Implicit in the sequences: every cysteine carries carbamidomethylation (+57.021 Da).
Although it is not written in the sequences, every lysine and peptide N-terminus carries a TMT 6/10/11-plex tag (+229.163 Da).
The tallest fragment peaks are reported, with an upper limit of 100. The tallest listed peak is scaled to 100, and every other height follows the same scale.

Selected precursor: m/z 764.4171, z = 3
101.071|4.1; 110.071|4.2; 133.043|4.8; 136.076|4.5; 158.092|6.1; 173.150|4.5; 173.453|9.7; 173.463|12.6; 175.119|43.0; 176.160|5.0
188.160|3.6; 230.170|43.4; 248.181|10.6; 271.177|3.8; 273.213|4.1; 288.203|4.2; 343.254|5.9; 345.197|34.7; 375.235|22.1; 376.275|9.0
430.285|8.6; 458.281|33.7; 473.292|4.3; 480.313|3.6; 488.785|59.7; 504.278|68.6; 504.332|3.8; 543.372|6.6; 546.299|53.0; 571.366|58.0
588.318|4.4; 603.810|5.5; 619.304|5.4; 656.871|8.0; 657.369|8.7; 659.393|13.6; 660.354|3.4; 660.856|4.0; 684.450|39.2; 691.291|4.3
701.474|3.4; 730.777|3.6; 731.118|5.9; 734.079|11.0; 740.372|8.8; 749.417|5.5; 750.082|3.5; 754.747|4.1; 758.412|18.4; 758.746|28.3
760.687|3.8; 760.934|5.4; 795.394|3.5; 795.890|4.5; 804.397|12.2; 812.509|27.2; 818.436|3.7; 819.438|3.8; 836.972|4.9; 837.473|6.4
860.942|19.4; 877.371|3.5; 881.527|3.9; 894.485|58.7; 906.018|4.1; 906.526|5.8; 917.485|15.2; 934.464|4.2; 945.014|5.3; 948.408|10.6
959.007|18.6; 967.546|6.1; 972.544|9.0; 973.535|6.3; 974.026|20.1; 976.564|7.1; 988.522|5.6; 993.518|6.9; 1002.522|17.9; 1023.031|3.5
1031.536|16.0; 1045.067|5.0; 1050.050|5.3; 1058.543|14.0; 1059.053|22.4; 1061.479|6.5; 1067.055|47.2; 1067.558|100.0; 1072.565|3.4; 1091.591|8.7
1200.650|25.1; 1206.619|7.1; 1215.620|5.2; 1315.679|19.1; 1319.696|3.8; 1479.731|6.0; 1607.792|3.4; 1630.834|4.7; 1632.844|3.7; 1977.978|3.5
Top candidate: DLILQCLDDKDESIR
Confidence in the match: confident, 99%
Other possibilities: -
Elemental formula: C92[13C]8H169N23[15N]2O33S | Mass error: +2.2 ppm | Share of listed intensity explained: 66% | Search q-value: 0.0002 | Protein's organism: Homo sapiens | Order taken from the database: none
Labelled peaks:
101.071: immonium Q
133.043: immonium C(cam)
158.092: y1-NH3
175.119: y1
230.170: tag ion
271.177: y2-NH3
288.203: y2
345.197: b1
375.235: y3
430.285: a2
458.281: b2
473.292: int DK
488.785: y6++
504.278: y4
543.372: a3
546.299: y7++
571.366: b3
588.318: int DDK
603.810: y8++
619.304: y5
660.354: y9++
660.856: y9++ 13C
684.450: b4
740.372: y10++
758.412: precursor-H2O+++
758.746: precursor-NH3+++
795.394: y11-H2O++
795.890: y11-NH3++
804.397: y11++
812.509: b5
836.972: b10++
837.473: b10++ 13C
860.942: y12++
894.485: b11++
917.485: y13++
959.007: b12++
972.544: b6
974.026: y14++
976.564: y6
993.518: b13-H2O++
1002.522: b13++
1050.050: b14-H2O++
1091.591: y7
1200.650: b8
1206.619: y8
1315.679: b9
1319.696: y9
1479.731: y10
1607.792: y11

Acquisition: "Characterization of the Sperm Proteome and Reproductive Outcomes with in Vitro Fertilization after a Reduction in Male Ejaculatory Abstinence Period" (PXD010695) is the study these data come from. In terms of species, the sample is from Homo sapiens. The sample: material: sperm from semen; clinical group: normal. Peptides were generated by digestion with trypsin. The instrument in this experiment was Orbitrap Fusion; ions were fragmented by HCD.